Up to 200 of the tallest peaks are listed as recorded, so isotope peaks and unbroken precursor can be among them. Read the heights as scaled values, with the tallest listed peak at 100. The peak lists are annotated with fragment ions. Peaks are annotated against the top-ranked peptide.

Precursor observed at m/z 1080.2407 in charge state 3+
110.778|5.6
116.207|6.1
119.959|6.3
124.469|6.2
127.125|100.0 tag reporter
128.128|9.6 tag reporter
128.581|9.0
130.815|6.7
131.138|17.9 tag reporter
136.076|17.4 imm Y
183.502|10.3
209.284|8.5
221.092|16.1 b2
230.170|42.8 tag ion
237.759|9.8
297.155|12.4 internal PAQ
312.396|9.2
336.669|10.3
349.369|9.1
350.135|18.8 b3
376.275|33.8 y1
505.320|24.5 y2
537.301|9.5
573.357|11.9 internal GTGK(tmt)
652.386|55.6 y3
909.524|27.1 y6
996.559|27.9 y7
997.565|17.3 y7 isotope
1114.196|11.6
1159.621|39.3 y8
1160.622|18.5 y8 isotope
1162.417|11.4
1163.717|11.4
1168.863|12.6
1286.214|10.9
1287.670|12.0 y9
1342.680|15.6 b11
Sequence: YGEATFTGTGK(tmt)PAQVTIQYSGTVFEK(tmt) (prob. 0.90)
Share of listed intensity explained: 76%
Bonds covered: 10 of 25
From protein: Alpha-2-macroglobulin (A2M, A0ABI7YCN6)
Protein's organism: Felis catus
Precursor neutral mass: 3237.700 Da
Residues whose order the peaks leave open: Y1-G2, A4-K11, P12-I17, G21-V23

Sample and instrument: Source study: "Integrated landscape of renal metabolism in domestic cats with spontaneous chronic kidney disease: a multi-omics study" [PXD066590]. The biological source of the sample is Felis catus. Experimental condition: material: kidney medulla. Proteolysis was carried out with trypsin. The experiment used Orbitrap Fusion Lumos as its mass spectrometer.